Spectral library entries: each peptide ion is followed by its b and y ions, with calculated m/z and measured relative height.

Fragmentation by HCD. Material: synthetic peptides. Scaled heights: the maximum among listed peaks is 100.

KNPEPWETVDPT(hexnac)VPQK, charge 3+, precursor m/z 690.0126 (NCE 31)
  147.113 4 [y1]
  243.145 8 [b2]
  275.171 2 [y2]
  340.198 1 [b3]
  372.224 100 [y3]
  469.241 18 [b4]
  471.293 5 [y4]
  491.735 1 [b8 2+]
  752.373 4 [b6]
  881.415 7 [b7]
  982.463 4 [b8]
  1081.531 4 [b9]
  1196.558 22 [b10]

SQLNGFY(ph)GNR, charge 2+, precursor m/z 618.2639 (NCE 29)
  175.119 6 [y1]
  216.098 100 [b2]
  289.162 2 [y2]
  329.182 16 [b3]
  346.183 10 [y3]
  397.155 2 [y6 2+]
  443.225 3 [b4]
  454.177 6 [y7 2+]
  510.719 8 [y8 2+]
  589.213 21 [y4]
  736.281 13 [y5]
  793.303 63 [y6]
  907.346 73 [y7]
  1020.430 65 [y8]

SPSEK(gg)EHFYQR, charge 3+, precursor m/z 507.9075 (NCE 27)
  175.119 3 [y1]
  185.092 17 [b2]
  272.124 3 [b3]
  303.178 2 [y2]
  307.158 1 [y4 2+]
  375.688 3 [y5 2+]
  455.207 2 [b7 2+]
  466.241 8 [y3]
  528.741 2 [b8 2+]
  561.278 15 [y7 2+]
  613.309 12 [y4]
  625.799 14 [y8 2+]
  669.315 100 [y9 2+]
  674.302 4 [b10 2+]
  717.842 15 [y10 2+]
  750.368 4 [y5]
  879.411 4 [y6]

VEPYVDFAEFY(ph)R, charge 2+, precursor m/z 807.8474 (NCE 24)
  229.118 6 [b2]
  489.234 2 [b4]
  565.217 1 [y3]
  588.303 1 [b5]
  693.792 100 [y10 2+]
  758.313 1 [y11 2+]
  765.297 6 [y5]
  912.365 5 [y6]
  1027.392 11 [y7]
  1126.460 6 [y8]
  1289.524 3 [y9]
  1386.577 10 [y10]

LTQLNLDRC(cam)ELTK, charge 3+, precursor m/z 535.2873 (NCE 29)
  147.113 11 [y1]
  215.139 14 [b2]
  248.160 14 [y2]
  343.198 3 [b3]
  361.245 4 [y3]
  403.713 3 [y6 2+]
  461.227 4 [y7 2+]
  517.769 4 [y8 2+]
  574.790 22 [y9 2+]
  622.309 3 [b10 2+]
  631.332 51 [y10 2+]
  695.361 92 [y11 2+]
  745.885 100 [y12 2+]
  806.419 6 [y6]
  921.446 3 [y7]
  1034.530 2 [y8]
  1148.573 7 [y9]
  1243.610 7 [b10]
  1261.657 5 [y10]

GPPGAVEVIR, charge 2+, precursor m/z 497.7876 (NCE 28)
  155.081 36 [b2]
  175.119 1 [y1]
  252.134 3 [b3]
  309.156 2 [b4]
  380.193 4 [b5]
  387.271 2 [y3]
  420.751 13 [y8 2+]
  469.277 10 [y9 2+]
  479.261 1 [b6]
  516.314 4 [y4]
  615.382 6 [y5]
  686.420 4 [y6]
  743.441 15 [y7]
  840.494 100 [y8]

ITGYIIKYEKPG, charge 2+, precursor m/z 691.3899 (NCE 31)
  173.092 100 [y2]
  215.139 18 [b2]
  272.160 6 [b3]
  301.187 11 [y3]
  430.230 3 [y4]
  435.224 31 [b4]
  474.282 2 [y8 2+]
  548.308 20 [b5]
  555.813 4 [y9 2+]
  584.324 13 [y10 2+]
  593.293 10 [y5]
  634.848 24 [y11 2+]
  653.874 2 [b11 2+]
  661.392 6 [b6]
  721.388 20 [y6]
  789.487 3 [b7]
  834.472 20 [y7]
  947.556 13 [y8]
  952.550 10 [b8]
  1081.593 16 [b9]
  1110.619 2 [y9]
  1167.641 14 [y10]
  1209.688 10 [b10]
  1268.688 7 [y11]

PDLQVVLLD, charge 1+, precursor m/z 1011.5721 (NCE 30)
  213.087 29 [b2]
  326.171 36 [b3]
  454.230 100 [b4]
  553.298 99 [b5]
  652.366 53 [b6]
  765.451 25 [b7]
  878.535 4 [b8]

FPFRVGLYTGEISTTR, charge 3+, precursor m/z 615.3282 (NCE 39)
  175.119 61 [y1]
  245.128 14 [b2]
  276.167 9 [y2]
  377.214 23 [y3]
  464.246 100 [y4]
  548.298 8 [b4]
  577.330 65 [y5]
  704.388 18 [b6]
  706.373 28 [y6]
  763.394 85 [y7]
  800.428 25 [y14 2+]
  817.472 37 [b7]
  848.954 36 [y15 2+]
  864.442 42 [y8]
  980.535 12 [b8]
  1027.505 9 [y9]
  1197.611 5 [y11]
  1267.647 11 [b11]

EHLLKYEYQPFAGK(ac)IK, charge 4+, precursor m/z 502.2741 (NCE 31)
  147.113 6 [y1]
  260.197 12 [y2]
  267.109 16 [b2]
  279.684 2 [y5 2+]
  380.193 12 [b3]
  401.745 9 [y7 2+]
  430.302 6 [y3]
  457.243 4 [b7 2+]
  487.324 47 [y4]
  493.277 8 [b4]
  538.774 23 [b8 2+]
  558.361 100 [y5]
  602.803 28 [b9 2+]
  651.330 6 [b10 2+]
  705.429 12 [y6]
  784.435 2 [b6]
  802.482 9 [y7]
  913.478 4 [b7]
  1076.541 3 [b8]
  1204.600 2 [b9]

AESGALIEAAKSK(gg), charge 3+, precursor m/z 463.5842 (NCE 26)
  201.087 73 [b2]
  261.156 5 [y1]
  274.164 1 [y4 2+]
  288.119 7 [b3]
  309.682 7 [y5 2+]
  345.140 3 [b4]
  348.188 17 [y2]
  374.203 3 [y6 2+]
  416.178 10 [b5]
  430.745 12 [y7 2+]
  476.283 20 [y3]
  487.287 7 [y8 2+]
  522.806 4 [y9 2+]
  529.262 34 [b6]
  547.320 42 [y4]
  551.317 4 [y10 2+]
  594.833 28 [y11 2+]
  618.357 71 [y5]
  642.346 13 [b7]
  659.354 3 [y12 2+]
  747.400 100 [y6]
  771.388 6 [b8]
  860.484 35 [y7]
  973.568 3 [y8]

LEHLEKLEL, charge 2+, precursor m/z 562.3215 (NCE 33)
  132.102 17 [y1]
  243.134 87 [b2]
  261.145 7 [y2]
  374.229 3 [y3]
  375.711 22 [b6 2+]
  380.193 69 [b3]
  432.253 17 [b7 2+]
  441.258 100 [y7 2+]
  493.277 19 [b4]
  496.774 23 [b8 2+]
  502.324 13 [y4]
  505.779 25 [y8 2+]
  622.320 27 [b5]
  631.366 21 [y5]
  744.450 20 [y6]
  750.414 31 [b6]
  863.499 15 [b7]
  881.509 19 [y7]
  992.541 7 [b8]
  1010.552 4 [y8]

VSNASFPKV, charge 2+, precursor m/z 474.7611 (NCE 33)
  118.086 2 [y1]
  187.108 17 [b2]
  246.181 15 [y2]
  301.151 4 [b3]
  343.234 100 [y3]
  372.188 2 [b4]
  490.302 17 [y4]
  577.334 17 [y5]
  648.372 15 [y6]
  762.414 23 [y7]
  831.436 5 [b8]
  849.446 43 [y8]

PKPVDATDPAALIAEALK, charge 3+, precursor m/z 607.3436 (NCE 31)
  147.113 17 [y1]
  226.155 34 [b2]
  260.197 11 [y2]
  322.703 3 [y6 2+]
  323.208 4 [b3]
  331.234 17 [y3]
  379.245 3 [y7 2+]
  412.711 45 [b8 2+]
  422.276 5 [b4]
  460.277 20 [y4]
  461.237 15 [b9 2+]
  496.756 16 [b10 2+]
  498.808 47 [y10 2+]
  531.314 79 [y5]
  537.303 9 [b5]
  588.817 6 [b12 2+]
  608.340 24 [b6]
  642.364 2 [y13 2+]
  644.398 100 [y6]
  680.877 2 [b14 2+]
  709.388 9 [b7]
  757.482 67 [y7]
  797.938 4 [y16 2+]
  824.415 63 [b8]
  828.519 80 [y8]
  899.556 28 [y9]
  921.468 3 [b9]
  992.505 14 [b10]
  996.609 33 [y10]
  1063.542 29 [b11]
  1111.636 5 [y11]
  1176.626 9 [b12]
  1212.683 2 [y12]
  1398.747 2 [y14]